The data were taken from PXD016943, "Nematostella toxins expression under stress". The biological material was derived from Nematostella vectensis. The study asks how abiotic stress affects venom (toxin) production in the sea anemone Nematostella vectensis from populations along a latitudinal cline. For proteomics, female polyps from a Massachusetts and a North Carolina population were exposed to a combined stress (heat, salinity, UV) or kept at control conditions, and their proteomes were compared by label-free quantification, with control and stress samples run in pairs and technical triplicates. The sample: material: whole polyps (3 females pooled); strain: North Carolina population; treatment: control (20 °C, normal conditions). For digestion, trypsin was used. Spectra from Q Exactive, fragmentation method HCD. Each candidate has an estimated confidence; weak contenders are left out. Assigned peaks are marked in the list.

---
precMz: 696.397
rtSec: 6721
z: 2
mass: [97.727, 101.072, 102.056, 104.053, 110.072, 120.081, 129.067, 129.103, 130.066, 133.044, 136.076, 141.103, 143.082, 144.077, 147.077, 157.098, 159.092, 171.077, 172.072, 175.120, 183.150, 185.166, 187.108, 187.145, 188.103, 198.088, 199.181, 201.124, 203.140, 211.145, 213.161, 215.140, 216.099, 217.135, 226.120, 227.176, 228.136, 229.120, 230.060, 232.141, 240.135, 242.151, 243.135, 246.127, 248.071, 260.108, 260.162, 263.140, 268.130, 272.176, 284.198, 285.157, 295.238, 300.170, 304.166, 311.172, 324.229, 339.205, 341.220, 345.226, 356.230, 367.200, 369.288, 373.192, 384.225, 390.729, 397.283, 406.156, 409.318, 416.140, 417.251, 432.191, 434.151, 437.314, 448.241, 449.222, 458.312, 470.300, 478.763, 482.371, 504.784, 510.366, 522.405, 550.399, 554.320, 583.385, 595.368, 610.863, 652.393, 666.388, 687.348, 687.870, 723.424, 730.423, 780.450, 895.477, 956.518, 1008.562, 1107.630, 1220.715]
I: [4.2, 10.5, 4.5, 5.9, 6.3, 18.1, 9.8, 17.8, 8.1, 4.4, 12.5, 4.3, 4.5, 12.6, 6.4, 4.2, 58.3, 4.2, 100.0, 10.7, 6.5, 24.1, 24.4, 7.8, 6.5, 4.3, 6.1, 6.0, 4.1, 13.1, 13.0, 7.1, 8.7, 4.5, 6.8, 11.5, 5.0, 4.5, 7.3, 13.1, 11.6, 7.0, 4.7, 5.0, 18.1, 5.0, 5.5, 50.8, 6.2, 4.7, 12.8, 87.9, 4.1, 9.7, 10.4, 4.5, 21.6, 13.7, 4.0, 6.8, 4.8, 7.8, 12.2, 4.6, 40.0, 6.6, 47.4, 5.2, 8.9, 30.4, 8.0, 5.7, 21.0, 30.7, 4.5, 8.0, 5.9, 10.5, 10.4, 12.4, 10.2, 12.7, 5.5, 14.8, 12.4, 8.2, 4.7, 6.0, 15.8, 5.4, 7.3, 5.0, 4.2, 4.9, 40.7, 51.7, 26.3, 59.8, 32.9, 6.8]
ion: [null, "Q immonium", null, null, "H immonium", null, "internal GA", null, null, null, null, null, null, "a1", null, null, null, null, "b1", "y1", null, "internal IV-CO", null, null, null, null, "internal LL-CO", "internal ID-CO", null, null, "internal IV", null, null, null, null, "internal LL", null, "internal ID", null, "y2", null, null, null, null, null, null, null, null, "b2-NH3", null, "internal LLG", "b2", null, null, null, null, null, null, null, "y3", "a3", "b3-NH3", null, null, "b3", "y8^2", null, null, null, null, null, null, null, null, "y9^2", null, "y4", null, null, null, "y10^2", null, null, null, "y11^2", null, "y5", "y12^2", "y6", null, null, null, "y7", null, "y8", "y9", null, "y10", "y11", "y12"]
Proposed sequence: [Carbamyl]-QIVIDGAGHLLGR
Confidence: 90%
Alternatives: none close
Calculated mass: 1390.7681 Da
Matched intensity: 47%
Bonds covered: 12 of 12
From protein: Large ribosomal subunit protein uL13 (NEMVEDRAFT_v1g188032, A7SBZ8)
Organism: Nematostella vectensis